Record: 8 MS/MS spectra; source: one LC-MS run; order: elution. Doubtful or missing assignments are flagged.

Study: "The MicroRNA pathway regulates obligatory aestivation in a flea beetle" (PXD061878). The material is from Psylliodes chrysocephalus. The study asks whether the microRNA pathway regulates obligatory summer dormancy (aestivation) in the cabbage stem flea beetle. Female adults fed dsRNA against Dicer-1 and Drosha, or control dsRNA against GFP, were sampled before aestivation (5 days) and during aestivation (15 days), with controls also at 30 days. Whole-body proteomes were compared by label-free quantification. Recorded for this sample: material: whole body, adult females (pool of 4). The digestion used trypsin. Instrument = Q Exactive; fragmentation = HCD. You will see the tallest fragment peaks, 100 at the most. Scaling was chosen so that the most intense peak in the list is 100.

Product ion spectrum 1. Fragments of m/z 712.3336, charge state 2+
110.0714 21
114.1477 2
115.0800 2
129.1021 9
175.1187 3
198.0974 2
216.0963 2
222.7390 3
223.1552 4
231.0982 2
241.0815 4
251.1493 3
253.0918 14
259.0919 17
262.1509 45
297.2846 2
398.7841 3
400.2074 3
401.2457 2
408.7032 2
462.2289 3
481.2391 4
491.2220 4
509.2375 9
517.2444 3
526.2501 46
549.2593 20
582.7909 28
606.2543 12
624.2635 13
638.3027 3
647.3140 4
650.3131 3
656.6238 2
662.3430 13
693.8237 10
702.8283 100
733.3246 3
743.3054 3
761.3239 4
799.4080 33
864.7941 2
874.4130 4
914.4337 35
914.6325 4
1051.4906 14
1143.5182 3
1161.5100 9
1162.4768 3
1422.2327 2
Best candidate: EEIHDHLSAESR selected as M+1 (prob. 0.99)
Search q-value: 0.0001 | Source protein: Obscurin (PSYICH_LOCUS8494, A0A9P0GFX6) | Precursor neutral mass: 1422.653 Da (M+1 peak)
Peaks accounted for:
- precursor-H2O++, 702.8283
- y9++, 526.2501
- y2+, 262.1509
- y8+, 914.4337
- y7+, 799.4080
- y10++, 582.7909
- imm(H), 110.0714
- y5+, 549.2593
- b2+, 259.0919
- HD internal, 253.0918
- y9+, 1051.4906
- y6+, 662.3430
- b5+, 624.2635
- b5-H2O+, 606.2543
- b10+, 1161.5100
- b4+, 509.2375
- y11++, 647.3140
- a4+, 481.2391
- b2-H2O+, 241.0815
- b6+, 761.3239
- b4-H2O+, 491.2220
- IH-CO internal, 223.1552
- b7+, 874.4130
- y1+, 175.1187
- b6-H2O+, 743.3054
- y4+, 462.2289
- b10-H2O+, 1143.5182
- y9-H2O++, 517.2444
- IH internal, 251.1493
- a6+, 733.3246
- y7++, 400.2074
- y11-H2O++, 638.3027
- a2+, 231.0982

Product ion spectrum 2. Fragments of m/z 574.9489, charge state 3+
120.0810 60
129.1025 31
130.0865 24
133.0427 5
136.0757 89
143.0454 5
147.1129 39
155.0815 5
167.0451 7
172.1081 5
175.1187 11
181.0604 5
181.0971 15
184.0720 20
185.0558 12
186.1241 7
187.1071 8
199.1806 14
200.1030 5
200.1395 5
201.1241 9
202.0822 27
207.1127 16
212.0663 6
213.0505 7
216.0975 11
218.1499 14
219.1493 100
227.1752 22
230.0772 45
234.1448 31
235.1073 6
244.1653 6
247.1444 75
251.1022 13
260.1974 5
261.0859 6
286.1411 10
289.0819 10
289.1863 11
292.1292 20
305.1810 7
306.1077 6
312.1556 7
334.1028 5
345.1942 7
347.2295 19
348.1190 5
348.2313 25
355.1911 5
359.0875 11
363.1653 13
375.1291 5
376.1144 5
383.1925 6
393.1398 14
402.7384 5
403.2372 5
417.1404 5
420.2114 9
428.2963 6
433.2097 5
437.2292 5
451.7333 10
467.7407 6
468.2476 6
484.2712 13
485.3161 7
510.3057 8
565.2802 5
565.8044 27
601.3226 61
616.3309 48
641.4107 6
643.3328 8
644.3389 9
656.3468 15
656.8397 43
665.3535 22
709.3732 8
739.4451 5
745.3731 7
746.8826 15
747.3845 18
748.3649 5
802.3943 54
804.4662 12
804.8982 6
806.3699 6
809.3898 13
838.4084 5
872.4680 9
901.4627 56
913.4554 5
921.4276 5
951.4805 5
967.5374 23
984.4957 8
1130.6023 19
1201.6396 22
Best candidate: NDYQAYYYRPVAAK selected as M+1 (prob. 0.99)
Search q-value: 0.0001 | Source protein: NADH dehydrogenase [ubiquinone] 1 beta subcomplex subunit 5, mitochondrial (PSYICH_LOCUS14134, A0A9P0D599) | Precursor neutral mass: 1721.825 Da (M+1 peak)
Peaks accounted for:
- imm(Y), 136.0757
- y10++, 601.3226
- b2+, 230.0772
- y11-NH3++, 656.8397
- y1+, 147.1129
- y1-H2O+, 129.1025
- y9++, 565.8044
- a2+, 202.0822
- y1-NH3+, 130.0865
- y8+, 967.5374
- y10+, 1201.6396
- y11++, 665.3535
- y9+, 1130.6023
- y12++ M+1, 747.3845
- y12++, 746.8826
- y2+, 218.1499
- b3+, 393.1398
- YQA internal, 363.1653
- y8++, 484.2712
- y7+, 804.4662
- y3+, 289.1863
- y2-NH3+, 201.1241
- b2-NH3+, 213.0505
- y6+, 641.4107
- b2-H2O+, 212.0663
- b3-NH3+, 376.1144
- y2-H2O+, 200.1395
- y7++ M+1, 403.2372
- y7++, 402.7384
- b3-H2O+, 375.1291

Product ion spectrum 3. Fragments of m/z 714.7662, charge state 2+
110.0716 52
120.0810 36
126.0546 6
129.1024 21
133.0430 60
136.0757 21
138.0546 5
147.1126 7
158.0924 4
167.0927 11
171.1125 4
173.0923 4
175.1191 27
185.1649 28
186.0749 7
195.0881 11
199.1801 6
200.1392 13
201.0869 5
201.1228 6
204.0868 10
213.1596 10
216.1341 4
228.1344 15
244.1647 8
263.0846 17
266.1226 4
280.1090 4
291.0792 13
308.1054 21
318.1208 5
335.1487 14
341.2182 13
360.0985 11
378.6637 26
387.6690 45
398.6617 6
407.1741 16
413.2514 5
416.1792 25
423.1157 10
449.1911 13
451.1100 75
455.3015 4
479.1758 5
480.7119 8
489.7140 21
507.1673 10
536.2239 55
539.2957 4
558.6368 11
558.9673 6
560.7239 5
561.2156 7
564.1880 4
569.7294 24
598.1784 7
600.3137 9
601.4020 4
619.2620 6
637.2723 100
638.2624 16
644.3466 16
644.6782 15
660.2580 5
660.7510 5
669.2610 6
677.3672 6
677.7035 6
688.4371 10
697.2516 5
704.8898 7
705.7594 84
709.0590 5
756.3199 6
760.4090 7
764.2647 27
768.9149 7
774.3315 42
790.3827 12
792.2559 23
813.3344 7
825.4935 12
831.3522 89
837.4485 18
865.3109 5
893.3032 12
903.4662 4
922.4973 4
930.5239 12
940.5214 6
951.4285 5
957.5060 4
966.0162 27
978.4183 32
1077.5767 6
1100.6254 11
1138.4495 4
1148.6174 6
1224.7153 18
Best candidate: C(pyrocam)FC(cam)FGHTSNC(cam)R (prob. 0.75)
Precursor neutral mass: 1427.518 Da
Peaks accounted for:
- y5+, 637.2723
- y7+, 831.3522
- precursor-H2O++, 705.7594
- b3+, 451.1100
- imm(C(cam)), 133.0430
- y4+, 536.2239
- imm(H), 110.0716
- y6++, 387.6690
- y6+, 774.3315
- imm(F), 120.0810
- y8+, 978.4183
- y1+, 175.1191
- a6+, 764.2647
- y6-H2O++, 378.6637
- y7++, 416.1792
- y9++, 569.7294
- b6+, 792.2559
- y8++, 489.7140
- FC(cam) internal, 308.1054
- a2+, 263.0846
- y7-H2O++, 407.1741
- y2+, 335.1487
- y3+, 449.1911
- b2+, 291.0792
- b7+, 893.3032
- GH internal, 195.0881
- GH-CO internal, 167.0927
- a3+, 423.1157
- y8-H2O++, 480.7119
- y9-NH3++, 561.2156
- y7-H2O+, 813.3344
- b4+, 598.1784
- y6-H2O+, 756.3199
- y5-H2O+, 619.2620
- y9-H2O++, 560.7239
- a7+, 865.3109
- y2-NH3+, 318.1208
- FC(cam)-CO internal, 280.1090
- y1-NH3+, 158.0924
- y9+, 1138.4495

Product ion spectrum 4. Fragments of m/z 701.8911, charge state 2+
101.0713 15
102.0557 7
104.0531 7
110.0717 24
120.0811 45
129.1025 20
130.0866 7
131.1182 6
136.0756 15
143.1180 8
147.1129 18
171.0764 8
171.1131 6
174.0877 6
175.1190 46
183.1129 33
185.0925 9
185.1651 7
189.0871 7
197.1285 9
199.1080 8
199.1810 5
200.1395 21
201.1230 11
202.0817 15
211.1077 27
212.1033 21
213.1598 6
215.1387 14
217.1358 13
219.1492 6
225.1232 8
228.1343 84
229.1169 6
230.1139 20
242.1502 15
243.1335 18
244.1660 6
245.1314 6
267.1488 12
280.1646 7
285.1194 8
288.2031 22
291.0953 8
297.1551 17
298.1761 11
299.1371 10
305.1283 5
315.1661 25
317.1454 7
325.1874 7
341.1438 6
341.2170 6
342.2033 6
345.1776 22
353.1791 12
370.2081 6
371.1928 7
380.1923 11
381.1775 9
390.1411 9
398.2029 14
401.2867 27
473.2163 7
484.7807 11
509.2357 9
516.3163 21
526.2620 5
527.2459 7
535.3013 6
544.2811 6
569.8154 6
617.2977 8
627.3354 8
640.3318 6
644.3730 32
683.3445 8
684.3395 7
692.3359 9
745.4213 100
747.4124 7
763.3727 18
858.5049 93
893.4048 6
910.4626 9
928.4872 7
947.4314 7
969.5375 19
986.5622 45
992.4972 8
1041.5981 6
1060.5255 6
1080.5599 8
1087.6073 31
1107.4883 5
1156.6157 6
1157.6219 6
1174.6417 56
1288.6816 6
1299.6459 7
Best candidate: LNSTQLTQDILR selected as M+1 (prob. 0.99)
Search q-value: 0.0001 | Source protein: RING-type E3 ubiquitin transferase (PSYICH_LOCUS4049, A0A9P0GAD8) | Precursor neutral mass: 1401.768 Da (M+1 peak)
Peaks accounted for:
- y6+, 745.4213
- y7+, 858.5049
- b2+, 228.1343
- y10+, 1174.6417
- y1+, 175.1190
- y8+, 986.5622
- y5+, 644.3730
- y9+, 1087.6073
- b2-NH3+, 211.1077
- y3+, 401.2867
- b3+, 315.1661
- y2+, 288.2031
- TQ-H2O internal, 212.1033
- a2+, 200.1395
- y4+, 516.3163
- TQ internal, 230.1139
- y8-NH3+, 969.5375
- b3-H2O+, 297.1551
- QL internal, 242.1502
- imm(Q), 101.0713
- NS internal, 202.0817
- LT internal, 215.1387
- b4-H2O+, 398.2029
- y8-H2O++, 484.7807
- DI-CO internal, 201.1230
- STQ-H2O internal, 299.1371
- LT-H2O internal, 197.1285
- ST-H2O internal, 171.0764
- STQ internal, 317.1454
- b5-NH3+, 527.2459
- ST internal, 189.0871
- y10-NH3+, 1157.6219
- y9-H2O++, 535.3013
- b6-NH3+, 640.3318
- y11+, 1288.6816
- DIL internal, 342.2033
- NS-CO internal, 174.0877
- DI internal, 229.1169
- b5-H2O+, 526.2620

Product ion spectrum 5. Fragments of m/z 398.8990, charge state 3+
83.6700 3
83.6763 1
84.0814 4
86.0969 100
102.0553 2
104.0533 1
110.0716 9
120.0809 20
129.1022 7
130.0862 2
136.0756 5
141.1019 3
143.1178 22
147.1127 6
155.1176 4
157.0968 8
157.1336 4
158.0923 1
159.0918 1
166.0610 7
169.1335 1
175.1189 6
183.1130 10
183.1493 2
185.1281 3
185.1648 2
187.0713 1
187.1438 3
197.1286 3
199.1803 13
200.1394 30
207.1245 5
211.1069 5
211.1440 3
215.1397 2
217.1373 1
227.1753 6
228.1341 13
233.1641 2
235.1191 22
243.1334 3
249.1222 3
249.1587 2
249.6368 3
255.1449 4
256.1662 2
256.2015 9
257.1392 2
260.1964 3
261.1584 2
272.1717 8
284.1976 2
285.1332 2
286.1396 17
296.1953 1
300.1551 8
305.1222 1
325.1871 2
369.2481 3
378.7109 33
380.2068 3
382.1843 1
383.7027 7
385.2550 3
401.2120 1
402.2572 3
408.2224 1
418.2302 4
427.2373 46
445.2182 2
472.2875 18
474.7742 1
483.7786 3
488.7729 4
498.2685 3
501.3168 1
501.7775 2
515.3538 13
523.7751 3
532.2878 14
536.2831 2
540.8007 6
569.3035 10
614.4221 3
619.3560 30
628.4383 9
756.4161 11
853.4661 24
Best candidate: INLPHFSLPR selected as M+1 (prob. 0.99)
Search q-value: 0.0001 | Source protein: Uncharacterized protein (PSYICH_LOCUS12206, A0A9P0D074) | Precursor neutral mass: 1193.675 Da (M+1 peak)
Peaks accounted for:
- imm(L/I), 86.0969
- y7++, 427.2373
- y6++, 378.7109
- a2+, 200.1394
- y5+, 619.3560
- y7+, 853.4661
- PH internal, 235.1191
- imm(F), 120.0809
- y4+, 472.2875
- y9-NH3++, 532.2878
- b2+, 228.1341
- y6+, 756.4161
- imm(H), 110.0716
- y2+, 272.1717
- y9++, 540.8007
- y1+, 175.1189
- PH-CO internal, 207.1245
- b2-NH3+, 211.1069
- y7-H2O++, 418.2302
- y2-NH3+, 255.1449
- y8++, 483.7786
- LP internal, 211.1440
- y3+, 385.2550
- NLP internal, 325.1871
- HF-CO internal, 257.1392
- HF internal, 285.1332
- LP-CO internal, 183.1493
- b9-NH3++, 501.7775
- y8-H2O++, 474.7742
- y1-NH3+, 158.0923
- PHF internal, 382.1843

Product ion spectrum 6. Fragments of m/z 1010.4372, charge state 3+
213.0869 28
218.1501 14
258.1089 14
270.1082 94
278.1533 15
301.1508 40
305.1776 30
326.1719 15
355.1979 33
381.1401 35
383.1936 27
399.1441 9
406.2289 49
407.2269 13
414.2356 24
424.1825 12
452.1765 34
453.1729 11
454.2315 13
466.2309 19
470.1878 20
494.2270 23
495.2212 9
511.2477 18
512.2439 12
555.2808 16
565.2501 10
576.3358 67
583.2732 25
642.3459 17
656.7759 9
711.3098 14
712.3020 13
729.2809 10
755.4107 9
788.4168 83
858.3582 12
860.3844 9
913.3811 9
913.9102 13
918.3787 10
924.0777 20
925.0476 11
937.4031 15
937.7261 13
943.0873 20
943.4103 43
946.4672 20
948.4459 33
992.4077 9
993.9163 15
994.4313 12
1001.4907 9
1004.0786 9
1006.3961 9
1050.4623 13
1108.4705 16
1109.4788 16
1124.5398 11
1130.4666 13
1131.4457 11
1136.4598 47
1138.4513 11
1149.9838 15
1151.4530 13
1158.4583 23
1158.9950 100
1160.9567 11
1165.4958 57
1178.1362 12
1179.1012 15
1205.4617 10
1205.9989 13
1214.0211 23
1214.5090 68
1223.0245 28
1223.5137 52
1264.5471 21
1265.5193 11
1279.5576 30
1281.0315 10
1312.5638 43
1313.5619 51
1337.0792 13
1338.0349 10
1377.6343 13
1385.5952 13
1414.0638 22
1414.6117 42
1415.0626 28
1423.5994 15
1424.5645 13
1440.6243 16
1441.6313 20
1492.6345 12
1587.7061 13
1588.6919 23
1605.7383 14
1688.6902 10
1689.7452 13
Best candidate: AEGPDLQGC(cam)LC(cam)HTFQ(deam)FGC(cam)C(cam)PDGITSAK selected as M+2 (prob. 0.90)
Source protein: Papilin (PSYICH_LOCUS11658, A0A9P0D704) | Precursor neutral mass: 3028.290 Da (M+2 peak)
Peaks accounted for:
- y20++, 1158.9950
- GPD internal, 270.1082
- y8+, 788.4168
- y21-NH3++, 1214.5090
- y6+, 576.3358
- y11+, 1165.4958
- y12+ M+1, 1313.5619
- y4+, 406.2289
- y12+, 1312.5638
- b5-H2O+, 452.1765
- y9+, 948.4459
- y22++, 1279.5576
- y3+, 305.1776
- y21++, 1223.0245
- PD internal, 213.0869
- GPDL internal, 383.1936
- b6+, 583.2732
- y14+, 1588.6919
- y21-H2O++, 1214.0211
- b5+, 470.1878
- y13+, 1441.6313
- y10+ M+1, 1109.4788
- y10+, 1108.4705
- a6+, 555.2808
- y17++, 993.9163
- y20-H2O++, 1149.9838
- y13-H2O+, 1423.5994
- PDL internal, 326.1719
- y2+, 218.1501
- b3+, 258.1089
- b13-H2O++, 711.3098
- y19++, 1130.4666
- y23++, 1337.0792
- y16++, 913.9102
- y24++, 1385.5952
- y13-NH3+, 1424.5645
- y18++, 1050.4623
- y15+, 1689.7452
- PDLQ internal, 454.2315
- y13-H2O++, 712.3020
- b15++, 858.3582
- precursor-NH3+++, 1004.0786
- C(cam)HT internal, 399.1441
- y12++, 656.7759

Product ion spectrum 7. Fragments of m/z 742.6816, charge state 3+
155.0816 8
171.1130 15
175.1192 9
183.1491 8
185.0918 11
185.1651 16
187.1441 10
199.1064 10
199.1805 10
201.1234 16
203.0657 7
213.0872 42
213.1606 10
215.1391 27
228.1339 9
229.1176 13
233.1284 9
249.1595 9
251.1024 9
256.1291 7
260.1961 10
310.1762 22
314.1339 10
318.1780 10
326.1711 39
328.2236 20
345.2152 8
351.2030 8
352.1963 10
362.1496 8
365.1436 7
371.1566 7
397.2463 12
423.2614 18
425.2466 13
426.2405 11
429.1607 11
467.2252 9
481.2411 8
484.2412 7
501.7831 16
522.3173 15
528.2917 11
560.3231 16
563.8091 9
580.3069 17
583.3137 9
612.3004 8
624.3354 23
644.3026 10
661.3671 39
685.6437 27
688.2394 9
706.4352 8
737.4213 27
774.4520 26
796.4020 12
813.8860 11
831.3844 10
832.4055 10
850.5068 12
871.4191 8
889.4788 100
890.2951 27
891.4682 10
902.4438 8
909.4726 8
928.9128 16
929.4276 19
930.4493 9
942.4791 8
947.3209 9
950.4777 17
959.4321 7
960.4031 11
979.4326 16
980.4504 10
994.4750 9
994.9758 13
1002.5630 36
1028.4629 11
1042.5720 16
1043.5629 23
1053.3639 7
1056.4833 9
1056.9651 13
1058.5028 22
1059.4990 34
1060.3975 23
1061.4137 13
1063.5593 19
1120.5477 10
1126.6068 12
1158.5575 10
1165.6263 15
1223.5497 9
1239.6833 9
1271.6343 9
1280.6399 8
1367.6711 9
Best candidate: LGPTDDSGDSDYIDITHLYK selected as M+1 (prob. 0.99)
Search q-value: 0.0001 | Source protein: Transglutaminase-like domain-containing protein (PSYICH_LOCUS9563, A0A9P0CZB0) | Precursor neutral mass: 2225.023 Da (M+1 peak)
Peaks accounted for:
- y7+, 889.4788
- y5+, 661.3671
- y8+, 1002.5630
- y18+++, 685.6437
- y6+, 774.4520
- b11+, 1060.3975
- y2+, 310.1762
- y3+, 423.2614
- y4+, 560.3231
- y16++, 928.9128
- y17++, 979.4326
- y8++, 501.7831
- b2+, 171.1130
- y9+, 1165.6263
- PTDD internal, 429.1607
- y14++, 813.8860
- PTD internal, 314.1339
- ITH internal, 352.1963
- DITH internal, 467.2252
- y19++, 1056.4833
- y9++, 583.3137
- y11+, 1367.6711
- y10+, 1280.6399
- b4-H2O+, 351.2030
- GPT internal, 256.1291
- GPTD internal, 371.1566
- b5+, 484.2412

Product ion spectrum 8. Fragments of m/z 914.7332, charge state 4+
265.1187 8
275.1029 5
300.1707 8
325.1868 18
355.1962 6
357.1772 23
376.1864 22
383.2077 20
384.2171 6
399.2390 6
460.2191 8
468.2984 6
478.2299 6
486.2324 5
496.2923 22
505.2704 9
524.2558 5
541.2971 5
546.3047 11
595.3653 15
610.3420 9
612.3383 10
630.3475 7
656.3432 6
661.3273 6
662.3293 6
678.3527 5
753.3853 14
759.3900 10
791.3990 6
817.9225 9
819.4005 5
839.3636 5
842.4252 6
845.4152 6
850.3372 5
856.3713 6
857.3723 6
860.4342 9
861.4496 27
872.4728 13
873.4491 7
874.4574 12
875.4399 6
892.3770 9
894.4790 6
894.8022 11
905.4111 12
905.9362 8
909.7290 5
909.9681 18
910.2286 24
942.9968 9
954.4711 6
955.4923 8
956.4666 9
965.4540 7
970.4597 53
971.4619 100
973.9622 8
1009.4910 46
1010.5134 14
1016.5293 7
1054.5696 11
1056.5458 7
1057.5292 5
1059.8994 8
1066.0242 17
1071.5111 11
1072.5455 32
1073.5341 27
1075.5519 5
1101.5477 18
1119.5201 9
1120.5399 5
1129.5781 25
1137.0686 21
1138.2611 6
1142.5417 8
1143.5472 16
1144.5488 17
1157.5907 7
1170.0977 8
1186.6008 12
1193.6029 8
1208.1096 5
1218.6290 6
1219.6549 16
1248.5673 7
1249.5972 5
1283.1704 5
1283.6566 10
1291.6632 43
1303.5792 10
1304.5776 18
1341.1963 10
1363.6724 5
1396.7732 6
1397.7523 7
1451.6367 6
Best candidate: EYGKPVWIVPLNPEFHLTEGQPLHLEGTVEPK selected as M+2 (prob. 0.90)
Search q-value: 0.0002 | Source protein: Titin (PSYICH_LOCUS13344, A0A9P0D1M7) | Precursor neutral mass: 3654.904 Da (M+2 peak)
Peaks accounted for:
- y23++, 1291.6632
- y19-NH3++, 1072.5455
- y23+++, 861.4496
- y20++, 1129.5781
- PVWI internal, 496.2923
- PVW internal, 383.2077
- precursor-NH3++++, 909.9681
- PLN internal, 325.1868
- y11+, 1219.6549
- PVWIV internal, 595.3653
- y20+++, 753.3853
- y8+, 872.4728
- y21++, 1186.6008
- y16++, 874.4574
- b9-H2O+, 1054.5696
- y24++, 1341.1963
- y7+, 759.3900
- y6-H2O+, 612.3383
- y17++, 942.9968
- y11++, 610.3420
- y9++, 505.2704
- b7+, 860.4342
- y15++, 817.9225
- b4-H2O+, 460.2191
- a2+, 265.1187
- b8-H2O+, 955.4923
- y25++, 1397.7523
- y6+, 630.3475
- y18++, 1016.5293
- b6-H2O+, 656.3432
- y21+++, 791.3990
- y24+++, 894.4790
- b4+, 478.2299
- b7-H2O+, 842.4252
- VWI internal, 399.2390
- y3-H2O+, 355.1962
- b12+, 1396.7732
- precursor-H2O++++, 909.7290
- b2-H2O+, 275.1029
- y23-NH3++, 1283.1704